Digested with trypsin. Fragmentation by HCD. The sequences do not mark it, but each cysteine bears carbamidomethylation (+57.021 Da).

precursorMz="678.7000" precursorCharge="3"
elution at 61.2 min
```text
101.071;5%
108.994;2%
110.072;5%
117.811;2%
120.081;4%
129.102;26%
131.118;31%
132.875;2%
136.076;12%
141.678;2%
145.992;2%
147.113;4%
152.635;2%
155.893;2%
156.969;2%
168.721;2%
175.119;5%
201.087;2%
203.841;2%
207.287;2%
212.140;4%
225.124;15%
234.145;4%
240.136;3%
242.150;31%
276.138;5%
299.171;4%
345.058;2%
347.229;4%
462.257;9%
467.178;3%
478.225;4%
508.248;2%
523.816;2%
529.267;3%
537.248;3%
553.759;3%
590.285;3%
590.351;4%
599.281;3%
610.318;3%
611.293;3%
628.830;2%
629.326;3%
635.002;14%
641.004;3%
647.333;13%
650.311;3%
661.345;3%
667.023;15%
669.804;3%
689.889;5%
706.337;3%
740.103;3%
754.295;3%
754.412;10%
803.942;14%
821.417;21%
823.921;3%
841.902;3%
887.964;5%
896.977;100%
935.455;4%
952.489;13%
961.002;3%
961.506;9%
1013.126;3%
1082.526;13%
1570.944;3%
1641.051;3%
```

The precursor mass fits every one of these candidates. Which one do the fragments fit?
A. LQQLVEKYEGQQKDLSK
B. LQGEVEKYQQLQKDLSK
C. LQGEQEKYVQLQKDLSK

Option B: LQGEVEKYQQLQKDLSK.

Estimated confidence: 0.99
Interpreted peaks: [(101.071, "Imm-Q"), (129.102, "y1-H2O"), (136.076, "Imm-Y"), (147.113, "y1"), (225.124, "b2-NH3"), (234.145, "y2"), (242.150, "b2"), (299.171, "b3"), (347.229, "y3"), (462.257, "y4"), (529.267, "b9-H2O^2"), (590.351, "y5"), (641.004, "y16^3"), (689.889, "y11^2"), (754.412, "y12^2"), (803.942, "y13^2"), (887.964, "y15-H2O^2"), (896.977, "y15^2"), (952.489, "y16-NH3^2"), (961.002, "y16^2")]